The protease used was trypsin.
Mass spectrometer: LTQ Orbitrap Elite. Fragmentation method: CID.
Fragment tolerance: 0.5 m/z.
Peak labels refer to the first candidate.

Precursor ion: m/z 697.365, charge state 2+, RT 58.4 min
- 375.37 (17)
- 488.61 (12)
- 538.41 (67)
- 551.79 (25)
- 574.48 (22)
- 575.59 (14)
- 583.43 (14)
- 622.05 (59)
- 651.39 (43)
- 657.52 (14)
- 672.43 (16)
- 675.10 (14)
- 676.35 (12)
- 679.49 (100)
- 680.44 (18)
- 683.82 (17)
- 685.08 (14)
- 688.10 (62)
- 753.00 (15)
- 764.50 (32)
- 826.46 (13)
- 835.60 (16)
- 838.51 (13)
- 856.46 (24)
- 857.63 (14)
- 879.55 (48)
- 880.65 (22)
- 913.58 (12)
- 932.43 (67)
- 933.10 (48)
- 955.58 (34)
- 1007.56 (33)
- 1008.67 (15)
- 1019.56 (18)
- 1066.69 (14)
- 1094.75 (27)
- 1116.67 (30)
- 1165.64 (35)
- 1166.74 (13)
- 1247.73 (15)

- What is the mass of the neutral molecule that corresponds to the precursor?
  With 1.00728 as the proton mass, (m/z − 1.00728) × 2 = 1392.715 Da.

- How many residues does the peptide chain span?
  Peptide length = 12 residues.

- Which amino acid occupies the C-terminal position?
  It is lysine (K).

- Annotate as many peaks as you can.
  [(375.37, "y3"), (538.41, "y4"), (651.39, "y5"), (764.50, "y6"), (879.55, "y7"), (1007.56, "y8"), (1094.75, "y9"), (1165.64, "y10"), (583.43, "y10^2+"), (856.46, "b8"), (1019.56, "b9"), (1247.73, "b11"), (574.48, "y10-18^2+"), (838.51, "b8-18"), (688.10, "precursor-18^2+"), (857.63, "b8 M+1"), (880.65, "y7 M+1"), (1008.67, "y8 M+1"), (1166.74, "y10 M+1")]

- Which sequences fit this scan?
  * LDASQDLLYEVK	0.99

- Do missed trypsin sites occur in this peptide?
  Missed sites: 0.

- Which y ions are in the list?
  y3, y4, y5, y6, y7, y8, y9 and y10.

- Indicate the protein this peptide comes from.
  Magnesium transporter MgtE (BN1095_440094, A0A069AAB5), residues 8 to 19 (other genes whose proteins hold it: 2).

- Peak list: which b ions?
  b8, b9 and b11.